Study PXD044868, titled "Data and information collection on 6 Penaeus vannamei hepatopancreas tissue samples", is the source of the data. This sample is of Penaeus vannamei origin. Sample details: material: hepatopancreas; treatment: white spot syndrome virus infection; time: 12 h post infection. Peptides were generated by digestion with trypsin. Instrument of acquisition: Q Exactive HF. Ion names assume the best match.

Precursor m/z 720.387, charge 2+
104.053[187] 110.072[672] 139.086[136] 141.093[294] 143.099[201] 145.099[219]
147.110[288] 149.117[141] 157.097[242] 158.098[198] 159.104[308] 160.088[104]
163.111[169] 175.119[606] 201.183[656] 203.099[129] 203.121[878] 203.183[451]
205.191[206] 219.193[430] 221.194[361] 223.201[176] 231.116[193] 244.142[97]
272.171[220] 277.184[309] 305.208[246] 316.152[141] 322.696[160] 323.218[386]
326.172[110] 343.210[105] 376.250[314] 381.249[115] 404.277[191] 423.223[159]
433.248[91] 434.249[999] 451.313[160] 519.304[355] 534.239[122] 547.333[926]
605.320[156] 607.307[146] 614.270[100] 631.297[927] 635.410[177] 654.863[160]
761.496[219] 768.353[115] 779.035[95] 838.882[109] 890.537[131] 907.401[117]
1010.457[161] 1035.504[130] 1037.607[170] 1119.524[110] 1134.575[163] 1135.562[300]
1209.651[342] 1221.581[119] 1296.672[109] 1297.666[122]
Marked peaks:
y1+ +R: 175.119
y2+ +P: 272.171
y4+ +GK[iTRAQ8plex]: 761.496
y5+ +E: 890.537
y6+ +F: 1037.607
y6++: 519.304
y8+ +GD: 1209.651
y8++: 605.320
y9++ +V: 654.863
b2+ +MV: 231.116
a2+: 203.121
Imm-M: 104.053
ID: MVGDFEGK[iTRAQ8plex]PR
Posterior probability: 0.99
PTMs: an iTRAQ 8-plex tag on K8; Formula: C56[13C]7H102N17[15N]O18S; Matched intensity: 22%; Bond coverage: 7 of 9; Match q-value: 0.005; Residues whose order the peaks leave open: G3-D4, G7-K8